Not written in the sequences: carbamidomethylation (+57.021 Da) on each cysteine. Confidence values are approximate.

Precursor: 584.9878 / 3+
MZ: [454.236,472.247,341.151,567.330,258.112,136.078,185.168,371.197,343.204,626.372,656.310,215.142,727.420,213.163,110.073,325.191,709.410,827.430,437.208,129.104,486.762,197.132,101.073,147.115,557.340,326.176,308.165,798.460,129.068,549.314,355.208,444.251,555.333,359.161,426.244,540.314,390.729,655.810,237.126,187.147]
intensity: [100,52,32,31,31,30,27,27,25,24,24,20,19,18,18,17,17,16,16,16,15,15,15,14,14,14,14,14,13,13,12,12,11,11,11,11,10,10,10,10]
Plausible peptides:
1) RIIDGATAQNAMNHIK: high
Calculated monoisotopic mass: 1751.9101 Da
Error: +17.9 ppm
Share of listed intensity explained: 23%
Bond coverage: 6 of 15
Specificity: one end was not made by the enzyme
Residues the ladder does not order: R1-G5, N10-I15
Peak identities:
147.115 → y1
827.430 → y7
555.333 → b5
626.372 → b6
727.420 → b7
798.460 → b8
129.104 → y1-H2O
709.410 → b7-H2O
355.208 → b7-H2O²⁺
390.729 → b8-H2O²⁺
101.073 → Imm-Q
110.073 → Imm-H

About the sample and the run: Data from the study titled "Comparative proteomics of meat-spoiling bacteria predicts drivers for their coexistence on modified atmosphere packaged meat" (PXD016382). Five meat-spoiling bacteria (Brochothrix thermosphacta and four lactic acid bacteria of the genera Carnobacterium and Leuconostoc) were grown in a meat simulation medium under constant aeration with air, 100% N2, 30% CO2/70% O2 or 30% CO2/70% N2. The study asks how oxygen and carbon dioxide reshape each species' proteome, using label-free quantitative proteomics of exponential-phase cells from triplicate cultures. Recorded for this sample: material: bacterial cells; medium: meat simulation medium; time: exponential growth phase. Enzyme: trypsin. The peptide ions were fragmented by HCD; the mass spectrometer was Q Exactive HF-X.